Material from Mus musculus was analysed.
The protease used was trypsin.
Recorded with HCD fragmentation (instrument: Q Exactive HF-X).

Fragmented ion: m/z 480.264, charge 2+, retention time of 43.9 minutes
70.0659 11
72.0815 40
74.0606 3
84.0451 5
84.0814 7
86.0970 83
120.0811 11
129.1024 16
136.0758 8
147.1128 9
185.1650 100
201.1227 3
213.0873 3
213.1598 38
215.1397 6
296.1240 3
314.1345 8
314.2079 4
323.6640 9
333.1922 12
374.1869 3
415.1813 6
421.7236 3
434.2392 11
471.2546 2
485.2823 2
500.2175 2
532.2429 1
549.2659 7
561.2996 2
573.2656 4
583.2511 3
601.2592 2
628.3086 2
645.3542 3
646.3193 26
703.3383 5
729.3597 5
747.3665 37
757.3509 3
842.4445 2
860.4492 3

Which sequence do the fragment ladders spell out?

Precursor neutral mass is 958.513 Da (m/z 480.264, charge state 2+).

y ladder as read from the C-terminus, with water plus a proton (19.018) as the base:
y1 147.1128: +128.0950 = K
y2 333.1922: +186.0794 = W
y3 434.2392: +101.0470 = T
y4 549.2659: +115.0267 = D
y5 646.3193: +97.0534 = P
y6 747.3665: +101.0472 = T
y7 860.4492: +113.0827 = L/I
How far from the last y ion to MH+? 99.07 = V

b ions, from the N-terminus, starting at a proton (1.007):
b2 213.1598: +212.1525 = possibly L/I + V
b3 314.2079: +101.0481 = T

Match = VITPDTWK, mass (calc.) = 958.512 Da. The masses do not tell L from I, so that choice is not read from the ladders.

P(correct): 99%
Explained peaks: 70.0659 imm(P); 72.0815 imm(V); 74.0606 imm(T); 84.0814 imm(K-NH3); 86.0970 imm(L/I); 129.1024 y1-H2O; 147.1128 y1; 185.1650 a2; 213.0873 int PD; 213.1598 b2; 215.1397 int IT; 296.1240 int TPD-H2O; 314.1345 int TPD; 314.2079 b3; 323.6640 y5++; 333.1922 y2; 374.1869 y6++; 415.1813 int TPDT; 421.7236 y7-H2O++; 434.2392 y3; 471.2546 precursor-H2O++; 500.2175 int PDTW; 532.2429 y4-NH3; 549.2659 y4; 628.3086 y5-H2O; 646.3193 y5; 729.3597 y6-H2O; 747.3665 y6; 842.4445 y7-H2O; 860.4492 y7